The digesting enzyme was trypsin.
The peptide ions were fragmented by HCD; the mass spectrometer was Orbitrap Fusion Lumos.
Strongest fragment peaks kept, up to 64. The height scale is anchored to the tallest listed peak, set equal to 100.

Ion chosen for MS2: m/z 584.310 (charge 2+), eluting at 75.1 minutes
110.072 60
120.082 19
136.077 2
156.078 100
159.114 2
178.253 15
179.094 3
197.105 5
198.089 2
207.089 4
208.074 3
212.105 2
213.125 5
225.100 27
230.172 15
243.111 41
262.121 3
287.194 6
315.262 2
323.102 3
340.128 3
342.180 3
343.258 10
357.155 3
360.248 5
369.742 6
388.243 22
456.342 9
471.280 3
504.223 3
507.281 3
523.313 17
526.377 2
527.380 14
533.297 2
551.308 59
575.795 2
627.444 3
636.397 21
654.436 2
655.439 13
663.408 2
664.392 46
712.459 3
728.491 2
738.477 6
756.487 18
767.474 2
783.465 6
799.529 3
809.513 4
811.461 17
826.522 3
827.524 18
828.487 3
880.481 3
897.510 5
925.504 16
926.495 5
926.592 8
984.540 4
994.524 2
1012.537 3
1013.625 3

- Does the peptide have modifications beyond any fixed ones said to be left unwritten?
  Yep: a TMT 6/10/11-plex tag on the N-terminus.

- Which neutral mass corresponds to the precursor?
  1166.605 Da, the result of (m/z minus 1.00728) times 2.

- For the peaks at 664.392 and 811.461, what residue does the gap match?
  That is a gap of 147.069, so it matches phenylalanine (F) (residue mass 147.068).

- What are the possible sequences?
  [+229.1629]-GTYIFNSH, probability 0.99

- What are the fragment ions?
  156.08 y1; 243.11 y2; 357.16 y3; 504.22 y4; 287.19 b1; 388.24 b2; 551.31 b3; 664.39 b4; 811.46 b5; 925.50 b6; 1012.54 b7; 225.10 y2-H2O; 340.13 y3-NH3; 533.30 b3-H2O; 994.52 b7-H2O; 360.25 a2; 523.31 a3; 636.40 a4; 783.47 a5; 897.51 a6; 984.54 a7; 575.80 prec-NH3++; 262.12 FN internal; 110.07 immonium H; 120.08 immonium F; 136.08 immonium Y; 230.17 whole tag